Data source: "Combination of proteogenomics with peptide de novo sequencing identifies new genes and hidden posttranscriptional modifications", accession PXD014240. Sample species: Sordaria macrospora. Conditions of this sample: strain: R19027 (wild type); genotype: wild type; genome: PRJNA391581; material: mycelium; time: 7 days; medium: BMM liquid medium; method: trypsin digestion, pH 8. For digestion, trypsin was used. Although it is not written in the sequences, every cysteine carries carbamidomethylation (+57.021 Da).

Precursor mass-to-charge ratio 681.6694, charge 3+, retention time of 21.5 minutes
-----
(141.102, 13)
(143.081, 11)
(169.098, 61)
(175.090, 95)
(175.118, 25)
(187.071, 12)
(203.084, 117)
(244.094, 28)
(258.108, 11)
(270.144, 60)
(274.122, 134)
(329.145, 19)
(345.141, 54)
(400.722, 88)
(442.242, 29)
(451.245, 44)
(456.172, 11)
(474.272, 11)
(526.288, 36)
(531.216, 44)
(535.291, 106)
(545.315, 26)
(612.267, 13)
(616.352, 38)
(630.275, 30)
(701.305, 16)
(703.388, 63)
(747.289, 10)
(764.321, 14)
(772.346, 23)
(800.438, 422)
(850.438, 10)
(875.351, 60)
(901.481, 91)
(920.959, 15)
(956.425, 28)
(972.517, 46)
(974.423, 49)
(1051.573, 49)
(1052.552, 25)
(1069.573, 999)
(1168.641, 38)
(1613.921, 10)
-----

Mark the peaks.
y1+ +R at 175.118, y4+ +NGK at 474.272, y5+ +A at 545.315, y6+ +A at 616.352, y7+ +S at 703.388, y8+ +P at 800.438, y8++ at 400.722, y9+ +T at 901.481, y9++ at 451.245, y10+ +A at 972.517, y11+ +P at 1069.573, y11++ at 535.291, y12+ +V at 1168.641, y19++ at 920.959, b2+ +MA at 203.084, b3+ +A at 274.122, b6+ +AGE at 531.216, b8+ +TD at 747.289, b9+ +Q at 875.351, b10+ +V at 974.423, y9-H2O++ at 442.242, y11-H2O+ at 1051.573, y11-NH3+ at 1052.552, y11-H2O++ at 526.288, a2+ at 175.090, int. PA-CO at 141.102, int. AA at 143.081, int. PA at 169.098, int. GE at 187.071, int. DQ at 244.094, int. AGE at 258.108, int. PAT at 270.144, int. AAGE at 329.145, int. TDQ at 345.141

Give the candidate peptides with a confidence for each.
MAAAGETDQVPATPSAANGKR
Chance of being right: 99%
Competing matches: none

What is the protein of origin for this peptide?
Histone acetyltransferase type B catalytic subunit (SMACR_08892, A0A8S9A613), residues 459 to 479.

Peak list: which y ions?
y1, y4, y5, y6, y7, y8, y9, y10, y11, y12 and y19.

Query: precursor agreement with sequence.
Computed m/z 681.6690, giving +0.6 ppm error.

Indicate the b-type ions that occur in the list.
b2, b3, b6, b8, b9 and b10.